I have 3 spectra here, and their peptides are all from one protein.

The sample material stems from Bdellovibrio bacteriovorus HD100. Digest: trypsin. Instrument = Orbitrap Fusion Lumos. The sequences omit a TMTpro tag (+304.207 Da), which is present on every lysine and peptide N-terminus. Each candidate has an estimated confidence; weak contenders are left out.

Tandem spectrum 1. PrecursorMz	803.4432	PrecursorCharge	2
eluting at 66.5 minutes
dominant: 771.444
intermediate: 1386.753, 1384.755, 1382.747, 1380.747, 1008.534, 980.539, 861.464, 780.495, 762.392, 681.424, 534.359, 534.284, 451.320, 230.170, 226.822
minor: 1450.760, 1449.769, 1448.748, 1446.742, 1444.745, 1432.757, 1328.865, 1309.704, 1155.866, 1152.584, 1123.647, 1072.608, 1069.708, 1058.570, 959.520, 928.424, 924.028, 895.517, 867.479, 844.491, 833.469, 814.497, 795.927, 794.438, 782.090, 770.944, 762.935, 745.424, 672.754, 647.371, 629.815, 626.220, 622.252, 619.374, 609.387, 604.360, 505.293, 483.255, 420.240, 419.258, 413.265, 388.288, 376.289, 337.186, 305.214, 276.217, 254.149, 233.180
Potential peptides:
  NDIDVFM(+15.99)K (99%)
Matched peaks: 305.214 -> cleaved tag, 419.258 -> b1, 451.320 -> y1, 534.284 -> b2, 534.359 -> y2-CH4SO, 619.374 -> a3, 647.371 -> b3, 681.424 -> y3-CH4SO, 745.424 -> y3, 762.392 -> b4, 771.444 -> precursor-CH4SO(2+), 780.495 -> y4-CH4SO, 794.438 -> precursor-H2O(2+), 833.469 -> a5, 844.491 -> y4, 861.464 -> b5, 895.517 -> y5-CH4SO, 959.520 -> y5, 980.539 -> a6, 1008.534 -> b6, 1072.608 -> y6

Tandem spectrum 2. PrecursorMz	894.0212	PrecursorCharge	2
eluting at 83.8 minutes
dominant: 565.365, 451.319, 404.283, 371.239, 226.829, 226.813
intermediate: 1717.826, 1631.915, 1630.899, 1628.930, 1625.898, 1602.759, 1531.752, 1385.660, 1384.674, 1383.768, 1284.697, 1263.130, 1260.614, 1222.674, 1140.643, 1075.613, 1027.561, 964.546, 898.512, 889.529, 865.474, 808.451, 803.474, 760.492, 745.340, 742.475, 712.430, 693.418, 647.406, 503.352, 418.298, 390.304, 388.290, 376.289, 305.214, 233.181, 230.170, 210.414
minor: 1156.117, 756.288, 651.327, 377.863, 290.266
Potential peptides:
  VVGSIEWFNK (99%)
Matched peaks: 305.214 -> cleaved tag, 376.289 -> a1, 404.283 -> b1, 451.319 -> y1, 503.352 -> b2, 565.365 -> y2, 647.406 -> b4, 712.430 -> y3, 742.475 -> b5-H2O, 760.492 -> b5, 889.529 -> b6, 898.512 -> y4, 1027.561 -> y5, 1075.613 -> b7, 1140.643 -> y6, 1222.674 -> b8, 1284.697 -> y8, 1383.768 -> y9

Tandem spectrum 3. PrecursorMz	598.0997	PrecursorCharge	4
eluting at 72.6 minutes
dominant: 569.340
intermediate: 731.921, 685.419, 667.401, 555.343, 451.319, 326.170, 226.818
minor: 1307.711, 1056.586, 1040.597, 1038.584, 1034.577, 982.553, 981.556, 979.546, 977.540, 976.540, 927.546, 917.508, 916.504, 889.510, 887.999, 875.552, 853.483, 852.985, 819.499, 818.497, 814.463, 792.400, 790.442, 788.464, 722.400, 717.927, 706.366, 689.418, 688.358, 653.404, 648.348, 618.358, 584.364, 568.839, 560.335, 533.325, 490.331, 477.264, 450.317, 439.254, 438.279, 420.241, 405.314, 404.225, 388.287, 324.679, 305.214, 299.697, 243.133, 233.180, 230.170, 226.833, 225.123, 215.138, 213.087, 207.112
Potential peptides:
  DLDGKPVELESFK (99%)
Matched peaks: 215.138 -> EL-CO internal, 225.123 -> EL-H2O internal, 243.133 -> EL internal, 299.697 -> y2(2+), 305.214 -> cleaved tag, 326.170 -> PVE internal, 420.241 -> b1, 439.254 -> PVEL internal, 451.319 -> y1, 490.331 -> GK internal, 533.325 -> b2, 560.335 -> b5-H2O(2+), 569.340 -> b5(2+), 648.348 -> b3, 667.401 -> b7(2+), 685.419 -> y3, 731.921 -> b8(2+), 788.464 -> b9(2+), 814.463 -> y4, 852.985 -> b10(2+), 853.483 -> b10(2+) isotope, 927.546 -> y5, 1038.584 -> y6-H2O, 1056.586 -> y6

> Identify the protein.
Thiol:disulfide interchange protein tlpA (resA, Q6MJ38).

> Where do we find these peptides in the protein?
DLDGKPVELESFK (62-74), NDIDVFMK (120-127), VVGSIEWFNK (172-181).

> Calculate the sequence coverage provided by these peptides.
The protein has 197 residues and they cover 31 of them (16%).